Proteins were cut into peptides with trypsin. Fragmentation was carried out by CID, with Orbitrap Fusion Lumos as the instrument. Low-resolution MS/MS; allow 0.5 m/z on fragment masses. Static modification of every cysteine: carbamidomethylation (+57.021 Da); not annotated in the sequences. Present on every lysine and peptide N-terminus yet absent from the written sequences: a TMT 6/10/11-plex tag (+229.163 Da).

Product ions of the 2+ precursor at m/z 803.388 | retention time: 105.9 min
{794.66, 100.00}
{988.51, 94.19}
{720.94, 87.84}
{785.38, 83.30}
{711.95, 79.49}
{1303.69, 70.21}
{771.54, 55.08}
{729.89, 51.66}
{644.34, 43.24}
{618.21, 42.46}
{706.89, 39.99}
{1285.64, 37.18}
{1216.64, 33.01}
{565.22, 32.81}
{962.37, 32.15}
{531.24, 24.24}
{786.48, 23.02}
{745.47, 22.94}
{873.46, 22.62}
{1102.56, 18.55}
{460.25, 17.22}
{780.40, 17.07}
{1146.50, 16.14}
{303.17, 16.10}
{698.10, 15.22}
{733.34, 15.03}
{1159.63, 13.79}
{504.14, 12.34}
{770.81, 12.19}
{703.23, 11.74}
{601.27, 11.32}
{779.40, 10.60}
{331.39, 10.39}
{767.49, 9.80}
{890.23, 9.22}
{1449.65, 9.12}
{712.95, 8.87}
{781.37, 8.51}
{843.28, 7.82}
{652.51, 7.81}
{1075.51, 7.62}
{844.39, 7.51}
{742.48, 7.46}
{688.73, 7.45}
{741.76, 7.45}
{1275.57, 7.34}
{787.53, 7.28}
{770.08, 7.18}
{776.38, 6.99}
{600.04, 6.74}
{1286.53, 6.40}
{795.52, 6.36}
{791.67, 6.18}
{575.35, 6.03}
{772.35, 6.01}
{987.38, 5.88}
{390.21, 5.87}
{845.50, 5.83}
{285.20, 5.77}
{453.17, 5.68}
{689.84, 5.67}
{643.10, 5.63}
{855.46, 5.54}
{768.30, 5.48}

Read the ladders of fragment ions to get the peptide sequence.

The neutral mass is 1604.761 Da for the 2+ precursor at m/z 803.388.

With water plus a proton (19.018) as the starting point, the y ladder from the C-terminus reads:
y? 390.21: +371.19 = residues not identified by this step
y? 504.14: +113.93 = perhaps N, or G + G
y? 618.21: +114.07 = N
y? 733.34: +115.13 = D
y? 962.37: +229.03 = a gap that could be D + N, or Q + T
y? 1075.51: +113.14 = L/I
y? 1146.50: +70.99 = A
y? 1275.57: +129.07 = E
Delta (MH+ - last y): 330.20 = T with the terminal +229.16

Series: b; read from: N-terminus; start: a proton (1.007):
b1 331.39: +330.38 = T with the terminal +229.16
b2 460.25: +128.86 = E
b3 531.24: +70.99 = A
b4 644.34: +113.10 = L/I
b5 745.47: +101.13 = T
b6 873.46: +127.99 = Q
b7 988.51: +115.05 = D
b8 1102.56: +114.05 = N
b9 1159.63: +57.07 = G
b10 1216.64: +57.01 = G
b11 1303.69: +87.05 = S
Whole peptide (MH+, less water) minus the last b ion: 284.07 = a gap that could be F + H, or H + M(+15.99), or Q + R

The steps fix TEALTQDNGGS[284.07 Da], where a mass stands for residues that they leave open. Mass does not tell L from I, so L stands for either.

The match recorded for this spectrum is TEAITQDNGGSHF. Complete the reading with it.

284.07: HF, 284.127 by calculation
Its calculated mass is 1604.763 Da, and the precursor gives 1604.761.

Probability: 0.99
Fragment matches: 390.21 y3 +SHF | 504.14 y5 +GG | 618.21 y6 +N | 733.34 y7 +D | 962.37 y9 +TQ | 1075.51 y10 +I | 1146.50 y11 +A | 1275.57 y12 +E | 331.39 b1 +T | 460.25 b2 +E | 531.24 b3 +A | 644.34 b4 +I | 745.47 b5 +T | 873.46 b6 +Q | 988.51 b7 +D | 1102.56 b8 +N | 1159.63 b9 +G | 1216.64 b10 +G | 1303.69 b11 +S | 720.94 b12 2+ +H | 285.20 y2-H2O | 601.27 y6-NH3 | 843.28 y8-H2O | 855.46 b6-H2O | 1285.64 b11-H2O | 303.17 y2 or a1 | 794.66 precursor-H2O 2+